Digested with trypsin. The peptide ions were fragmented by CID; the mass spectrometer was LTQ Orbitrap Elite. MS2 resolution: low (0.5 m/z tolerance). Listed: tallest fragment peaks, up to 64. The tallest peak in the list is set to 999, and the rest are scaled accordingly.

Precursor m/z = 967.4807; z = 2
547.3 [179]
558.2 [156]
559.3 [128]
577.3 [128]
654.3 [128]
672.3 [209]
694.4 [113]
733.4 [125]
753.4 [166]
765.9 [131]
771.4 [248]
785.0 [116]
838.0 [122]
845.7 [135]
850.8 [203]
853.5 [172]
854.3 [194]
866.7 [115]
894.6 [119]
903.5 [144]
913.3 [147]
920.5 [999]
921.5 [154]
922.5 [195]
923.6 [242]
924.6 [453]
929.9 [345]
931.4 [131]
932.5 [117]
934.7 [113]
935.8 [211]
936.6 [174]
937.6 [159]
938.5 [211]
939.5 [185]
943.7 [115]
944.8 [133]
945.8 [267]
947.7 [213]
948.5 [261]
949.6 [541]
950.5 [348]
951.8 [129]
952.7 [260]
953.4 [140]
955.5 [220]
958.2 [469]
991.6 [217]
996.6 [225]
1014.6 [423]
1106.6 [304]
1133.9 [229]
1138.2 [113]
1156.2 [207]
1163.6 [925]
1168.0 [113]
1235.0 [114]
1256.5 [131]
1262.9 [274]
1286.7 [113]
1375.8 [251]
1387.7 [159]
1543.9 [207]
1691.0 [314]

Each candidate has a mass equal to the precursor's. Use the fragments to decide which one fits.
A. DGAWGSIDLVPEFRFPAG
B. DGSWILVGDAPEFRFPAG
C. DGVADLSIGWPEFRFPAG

B, which is DGSWILVGDAPEFRFPAG. Compare the matched b and y ions: 10 for A, 20 for B and 13 for C.

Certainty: 0.99
Interpreted peaks:
ion	m/z
y8	920.5
y11	1163.6
p-H2O²⁺	958.2
b10	1014.6
b17²⁺	929.9
b15	1691.0
y10	1106.6
y13	1375.8
b7	771.4
b10-H2O	996.6
y9	991.6
b6	672.3
b14	1543.9
y5	547.3
b7-H2O	753.4
b13	1387.7
y8 13C	921.5
y8-NH3	903.5
b5	559.3
y15²⁺	838.0
y6	694.4